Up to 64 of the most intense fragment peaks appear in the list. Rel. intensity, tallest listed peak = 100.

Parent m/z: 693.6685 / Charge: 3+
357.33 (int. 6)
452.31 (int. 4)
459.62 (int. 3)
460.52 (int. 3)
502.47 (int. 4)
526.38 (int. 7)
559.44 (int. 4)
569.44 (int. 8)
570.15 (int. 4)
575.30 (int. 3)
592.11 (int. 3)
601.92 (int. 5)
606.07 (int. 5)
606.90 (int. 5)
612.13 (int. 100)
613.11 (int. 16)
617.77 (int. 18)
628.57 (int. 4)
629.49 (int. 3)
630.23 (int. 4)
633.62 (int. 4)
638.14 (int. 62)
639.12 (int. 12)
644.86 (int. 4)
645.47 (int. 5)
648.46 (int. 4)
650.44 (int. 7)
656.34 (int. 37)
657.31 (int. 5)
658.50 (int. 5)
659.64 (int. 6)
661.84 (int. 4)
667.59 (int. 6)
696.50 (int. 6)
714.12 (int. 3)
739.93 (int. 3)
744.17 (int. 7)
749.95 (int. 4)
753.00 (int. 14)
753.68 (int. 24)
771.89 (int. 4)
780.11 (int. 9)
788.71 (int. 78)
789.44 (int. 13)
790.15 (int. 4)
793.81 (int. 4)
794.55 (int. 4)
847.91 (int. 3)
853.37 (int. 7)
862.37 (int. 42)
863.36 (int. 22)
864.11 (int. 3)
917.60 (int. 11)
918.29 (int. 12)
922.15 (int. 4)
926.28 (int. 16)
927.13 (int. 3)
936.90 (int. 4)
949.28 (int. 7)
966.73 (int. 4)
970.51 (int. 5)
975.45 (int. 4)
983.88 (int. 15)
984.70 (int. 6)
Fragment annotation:
569.44,y(10)(2+)
575.30,b(5)
617.77,y(16)(3+)
638.14,y(11)(2+)
656.34,y(17)(3+)
753.00,y(13)(2+)
788.71,y(14)(2+)
862.37,y(15)(2+)
917.60,y(8)
926.28,y(16)(2+)
983.88,y(17)(2+)
Possible peptides:
1. IDQFADDHGYTGRSEVIR [strong]
Modified residues: none
Elemental formula: C89H135N27O31
Monoisotopic mass: 2077.9817 Da
Cleavages seen: 8 of 17
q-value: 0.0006
Organism: Haloferax volcanii
Measured neutral mass: 2077.984 Da

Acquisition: The biological material was derived from Haloferax volcanii. Conditions of this sample: material: cytoplasmic extract, nickel affinity eluate; extract: His6-tag co-affinity isolation, tryptic digest. Proteins were proteolysed with trypsin. How were the spectra acquired? On LTQ Orbitrap Velos, using CID. MS2 resolution: low (0.5 m/z tolerance).